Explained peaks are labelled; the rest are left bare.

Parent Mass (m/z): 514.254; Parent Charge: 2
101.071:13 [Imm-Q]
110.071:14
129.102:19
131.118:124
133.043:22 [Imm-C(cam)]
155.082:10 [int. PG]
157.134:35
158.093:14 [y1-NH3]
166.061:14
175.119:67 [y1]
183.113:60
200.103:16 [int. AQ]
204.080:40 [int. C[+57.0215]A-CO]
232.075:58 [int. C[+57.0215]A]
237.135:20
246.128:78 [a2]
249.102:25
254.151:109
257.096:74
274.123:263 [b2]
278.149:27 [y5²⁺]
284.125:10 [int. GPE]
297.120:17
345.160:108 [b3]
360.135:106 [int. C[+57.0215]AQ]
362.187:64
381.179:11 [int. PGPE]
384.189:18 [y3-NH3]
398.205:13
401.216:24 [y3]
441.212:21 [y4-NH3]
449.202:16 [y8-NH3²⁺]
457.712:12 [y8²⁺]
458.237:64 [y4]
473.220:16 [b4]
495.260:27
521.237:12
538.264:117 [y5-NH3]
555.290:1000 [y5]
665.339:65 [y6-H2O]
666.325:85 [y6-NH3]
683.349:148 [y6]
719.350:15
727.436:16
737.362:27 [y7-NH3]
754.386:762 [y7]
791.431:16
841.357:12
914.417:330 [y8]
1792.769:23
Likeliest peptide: IC[+57.0215]AQPGPER
Match confidence: 0.99
Modifications: carbamidomethylation on C2 | Chemical formula: C42H70N14O14S | Theoretical neutral mass: 1026.4917 Da | Bond coverage: 7 of 8 | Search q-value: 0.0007 | Protein: Surfeit locus protein 6 (Surf6, P70279) | Location: 18-26 | Taxon: Mus musculus | Precursor neutral mass: 1026.493 Da | Residues whose order the peaks leave open: P7-E8

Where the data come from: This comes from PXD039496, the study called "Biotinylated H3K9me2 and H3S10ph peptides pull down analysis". The sample analysed here came from Mus musculus. Conditions of this sample: strain: EGFP-SSC cell line; material: spermatogonial stem cell lysate; time: 48 h differentiation co-culture; extract: biotin-streptavidin peptide pull-down, on-bead digest. The proteins underwent trypsin digestion. What were the spectra measured on? Orbitrap Fusion Lumos. Fragment m/z values are singly charged equivalents where a charge could be assigned, and as recorded otherwise.